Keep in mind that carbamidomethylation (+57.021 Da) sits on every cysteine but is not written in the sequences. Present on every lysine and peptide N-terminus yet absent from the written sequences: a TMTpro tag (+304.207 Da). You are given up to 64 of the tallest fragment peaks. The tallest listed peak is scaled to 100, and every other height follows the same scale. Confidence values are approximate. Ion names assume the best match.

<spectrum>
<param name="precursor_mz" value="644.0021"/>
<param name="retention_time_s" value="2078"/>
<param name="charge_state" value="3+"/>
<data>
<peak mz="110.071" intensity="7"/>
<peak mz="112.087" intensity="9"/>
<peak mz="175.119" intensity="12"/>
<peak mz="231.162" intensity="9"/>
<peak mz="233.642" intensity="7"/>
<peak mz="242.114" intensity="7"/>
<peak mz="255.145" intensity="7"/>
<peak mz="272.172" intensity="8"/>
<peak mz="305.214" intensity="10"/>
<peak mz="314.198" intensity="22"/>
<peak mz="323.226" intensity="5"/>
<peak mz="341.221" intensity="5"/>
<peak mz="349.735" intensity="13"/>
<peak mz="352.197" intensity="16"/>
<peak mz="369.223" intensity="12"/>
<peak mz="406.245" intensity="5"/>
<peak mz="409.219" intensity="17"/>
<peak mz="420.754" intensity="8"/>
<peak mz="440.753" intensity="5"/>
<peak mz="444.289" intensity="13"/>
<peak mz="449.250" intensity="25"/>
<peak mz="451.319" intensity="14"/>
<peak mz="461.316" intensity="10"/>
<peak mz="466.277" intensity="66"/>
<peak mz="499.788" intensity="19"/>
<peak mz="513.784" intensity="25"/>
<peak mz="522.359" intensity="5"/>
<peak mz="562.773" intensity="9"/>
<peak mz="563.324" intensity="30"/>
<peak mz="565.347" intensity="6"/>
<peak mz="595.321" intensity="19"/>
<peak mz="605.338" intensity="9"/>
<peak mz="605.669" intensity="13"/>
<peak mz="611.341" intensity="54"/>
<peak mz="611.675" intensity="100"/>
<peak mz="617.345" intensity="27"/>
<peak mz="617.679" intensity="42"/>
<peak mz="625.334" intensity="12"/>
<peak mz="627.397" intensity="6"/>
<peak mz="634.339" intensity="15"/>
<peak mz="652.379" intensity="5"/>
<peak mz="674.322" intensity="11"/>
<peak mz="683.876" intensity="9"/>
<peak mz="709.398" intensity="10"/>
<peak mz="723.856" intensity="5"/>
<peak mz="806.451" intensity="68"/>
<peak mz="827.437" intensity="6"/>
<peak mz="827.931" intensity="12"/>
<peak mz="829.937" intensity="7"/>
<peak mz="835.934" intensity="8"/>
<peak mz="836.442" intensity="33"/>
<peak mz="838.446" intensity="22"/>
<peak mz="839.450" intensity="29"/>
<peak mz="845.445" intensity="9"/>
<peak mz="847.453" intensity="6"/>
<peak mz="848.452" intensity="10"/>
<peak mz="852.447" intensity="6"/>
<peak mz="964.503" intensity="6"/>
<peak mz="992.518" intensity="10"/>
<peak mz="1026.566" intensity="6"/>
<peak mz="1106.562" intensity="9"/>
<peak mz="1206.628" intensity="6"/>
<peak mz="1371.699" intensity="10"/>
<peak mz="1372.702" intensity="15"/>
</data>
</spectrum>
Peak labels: 112.087 [R-NH3 immonium]; 175.119 [y(1)]; 231.162 [b(1)²⁺]; 233.642 [y(4)²⁺]; 242.114 [int(PGS)]; 255.145 [y(2)-NH3]; 272.172 [y(2)]; 305.214 [tag ion]; 314.198 [b(3)-H3PO4²⁺]; 352.197 [y(3)-NH3]; 369.223 [y(3)]; 420.754 [b(5)-H3PO4²⁺]; 449.250 [y(4)-NH3]; 461.316 [b(1)]; 466.277 [y(4)]; 513.784 [b(7)-H3PO4²⁺]; 562.773 [b(7)²⁺]; 565.347 [y(5)]; 611.341 [prec-H3PO4³⁺]; 611.675 [prec-H3PO4³⁺ iso1]; 634.339 [b(10)-H3PO4²⁺]; 652.379 [y(6)]; 674.322 [b(10)-H2O²⁺]; 683.876 [b(11)-H3PO4²⁺]; 709.398 [y(7)]; 723.856 [b(11)-H2O²⁺]; 806.451 [y(8)]; 992.518 [y(10)]; 1026.566 [b(7)-H3PO4]; 1106.562 [y(11)]; 1371.699 [y(14)-H3PO4]; 1372.702 [y(14)-H3PO4 iso1]
Candidates, best first:
- RPS(ph)VNGEPGSVPPPR, confident
Precursor mass error: +2.6 ppm; Source protein: EH domain-binding protein 1-like protein 1 (EHBP1L1, Q8N3D4); Location: 1255-1269; Measured neutral mass: 1928.984 Da

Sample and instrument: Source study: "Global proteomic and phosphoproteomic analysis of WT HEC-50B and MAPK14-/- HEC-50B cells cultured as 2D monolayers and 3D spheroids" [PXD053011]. The sample was obtained from Homo sapiens. The enzyme used for digestion was trypsin. The instrument in this experiment was Orbitrap Exploris 480; ions were fragmented by HCD.